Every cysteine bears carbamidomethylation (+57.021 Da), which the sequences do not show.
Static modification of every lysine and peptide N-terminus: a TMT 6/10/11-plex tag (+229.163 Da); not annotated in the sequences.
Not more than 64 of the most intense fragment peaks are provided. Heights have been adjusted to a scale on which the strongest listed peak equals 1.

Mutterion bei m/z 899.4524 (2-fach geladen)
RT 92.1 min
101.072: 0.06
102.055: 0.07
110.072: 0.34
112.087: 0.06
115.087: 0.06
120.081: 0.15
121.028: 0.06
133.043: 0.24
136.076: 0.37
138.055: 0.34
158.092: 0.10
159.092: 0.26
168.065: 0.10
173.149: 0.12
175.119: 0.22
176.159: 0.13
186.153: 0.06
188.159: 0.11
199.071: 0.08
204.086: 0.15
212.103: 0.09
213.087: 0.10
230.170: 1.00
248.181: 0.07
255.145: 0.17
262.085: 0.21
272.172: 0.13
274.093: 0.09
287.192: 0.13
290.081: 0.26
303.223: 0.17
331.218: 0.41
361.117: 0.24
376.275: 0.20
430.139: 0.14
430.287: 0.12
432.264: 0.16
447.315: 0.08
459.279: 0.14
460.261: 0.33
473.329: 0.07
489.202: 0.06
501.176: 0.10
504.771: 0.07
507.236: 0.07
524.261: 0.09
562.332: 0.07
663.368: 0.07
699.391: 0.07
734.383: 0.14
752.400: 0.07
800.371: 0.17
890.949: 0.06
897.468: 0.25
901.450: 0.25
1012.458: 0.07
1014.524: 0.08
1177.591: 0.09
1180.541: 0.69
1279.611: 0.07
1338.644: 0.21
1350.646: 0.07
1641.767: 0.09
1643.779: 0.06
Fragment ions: 102.06 -> imm(E), 112.09 -> imm(R-NH3), 136.08 -> imm(Y), 158.09 -> y1-NH3, 159.09 -> imm(W), 175.12 -> y1, 230.17 -> tag ion, 255.15 -> y2-NH3, 272.17 -> y2, 303.22 -> a1, 331.22 -> b1, 432.26 -> a2, 460.26 -> b2, 699.39 -> b5, 890.95 -> parent-NH3++, 897.47 -> y6, 901.45 -> b7, 1014.52 -> b8, 1177.59 -> b9, 1338.64 -> y11
Potential peptides: {"TEPAASDLYYWPR": 0.99}
Modifications: only the fixed ones | Formula: C81[13C]4H121N18[15N]O24 | Matched intensity: 43% | Taxon: Canis lupus | Observed mass: 1796.890 Da | Order not fixed by the main ion series: P3-A5, S6-D7, Y10-W11

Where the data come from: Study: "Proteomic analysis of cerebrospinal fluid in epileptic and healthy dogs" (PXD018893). Taxonomy: Canis lupus familiaris. Recorded for this sample: material: cerebrospinal fluid. The digest was prepared with trypsin. MS instrument: Q Exactive Plus.